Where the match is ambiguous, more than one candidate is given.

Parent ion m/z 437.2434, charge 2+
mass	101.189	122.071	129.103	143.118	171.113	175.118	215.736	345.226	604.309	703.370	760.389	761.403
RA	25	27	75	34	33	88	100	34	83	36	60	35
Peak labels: 175.118: y1 +R, 345.226: y3 +AV, 604.309: y6 +GSD, 703.370: y7 +V, 760.389: y8 +G, 171.113: b2 +LG, 143.118: a2
Potential peptides:
1. LGVGSDAVR 0.99
Chemical formula: C36H64N12O13; Monoisotopic mass: 872.4716 Da; Error: +0.8 ppm; Matched intensity: 58%; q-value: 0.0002; Precursor neutral mass: 872.472 Da

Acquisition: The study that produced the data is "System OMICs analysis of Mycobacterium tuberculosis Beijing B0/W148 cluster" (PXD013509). The biological material was derived from Mycobacterium tuberculosis. Proteogenomic and multi-omics characterisation of Mycobacterium tuberculosis strain RUS_B0, a representative of the Beijing B0/W148 cluster, compared with reference strain H37Rv. Label-free proteomics of cultured cells was combined with genome and RNA-seq data to find expression differences, correct gene start sites and identify new genes; the H37Rv proteome came from a separate dataset. Conditions of this sample: material: cells; medium: Middlebrook 7H9 with OADC; extract: whole-cell lysate, in-gel trypsin digest. Protease for the digest: trypsin. Mass spectrometer: Q Exactive.